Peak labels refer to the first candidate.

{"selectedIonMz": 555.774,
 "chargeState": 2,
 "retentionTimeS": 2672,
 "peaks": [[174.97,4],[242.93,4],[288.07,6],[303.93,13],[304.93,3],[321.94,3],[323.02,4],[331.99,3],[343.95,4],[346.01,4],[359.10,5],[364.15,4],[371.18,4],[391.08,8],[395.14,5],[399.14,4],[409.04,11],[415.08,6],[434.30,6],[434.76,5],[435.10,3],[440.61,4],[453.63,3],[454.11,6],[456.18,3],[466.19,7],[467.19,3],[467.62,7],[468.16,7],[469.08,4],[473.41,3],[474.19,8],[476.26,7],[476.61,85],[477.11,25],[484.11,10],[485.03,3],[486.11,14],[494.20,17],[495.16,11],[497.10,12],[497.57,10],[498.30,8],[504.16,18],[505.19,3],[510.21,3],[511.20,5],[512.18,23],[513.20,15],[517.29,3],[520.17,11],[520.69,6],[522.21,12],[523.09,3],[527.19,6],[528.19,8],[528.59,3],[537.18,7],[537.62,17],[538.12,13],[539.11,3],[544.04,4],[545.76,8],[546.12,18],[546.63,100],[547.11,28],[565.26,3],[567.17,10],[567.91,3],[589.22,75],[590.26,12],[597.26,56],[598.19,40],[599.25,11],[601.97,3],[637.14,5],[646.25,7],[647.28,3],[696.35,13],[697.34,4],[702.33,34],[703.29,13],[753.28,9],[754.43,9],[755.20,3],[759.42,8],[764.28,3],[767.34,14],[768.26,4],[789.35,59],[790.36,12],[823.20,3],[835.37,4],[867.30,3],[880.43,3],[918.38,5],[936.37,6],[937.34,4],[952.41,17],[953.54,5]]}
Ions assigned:
- y2, 288.07
- y3, 359.10
- y4, 474.19
- y5, 589.22
- y6, 702.33
- y7, 789.35
- y8, 952.41
- y8²⁺, 476.61
- y9²⁺, 520.17
- b4, 409.04
- b5, 522.21
- b6, 637.14
- b8, 823.20
- b9, 936.37
- y4-H2O, 456.18
- b4-H2O, 391.08
- b5-H2O, 504.16
- b9-H2O, 918.38
- a5, 494.20
- precursor-H2O²⁺, 546.63
- b5-H2O+i, 505.19
- b5+i, 523.09
- y5+i, 590.26
- y6+i, 703.29
- y7+i, 790.36
- b9+i, 937.34
- y8+i, 953.54
Best match: ASYSIDDAIR (high)
PTMs: none | Intensity explained: 47% | Bonds covered: 9 of 9 | Precursor neutral mass: 1109.533 Da

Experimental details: Sample species: Rhizobium cf. leguminosarum. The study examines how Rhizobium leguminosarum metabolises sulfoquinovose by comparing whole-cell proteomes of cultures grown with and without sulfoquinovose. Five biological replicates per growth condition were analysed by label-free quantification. Experimental condition: material: whole cell lysate; treatment: sulfoquinovose. The sample was digested using trypsin. Run on LTQ Orbitrap Elite, fragmented with CID. Fragment masses are of low resolution, good to about 0.5 m/z.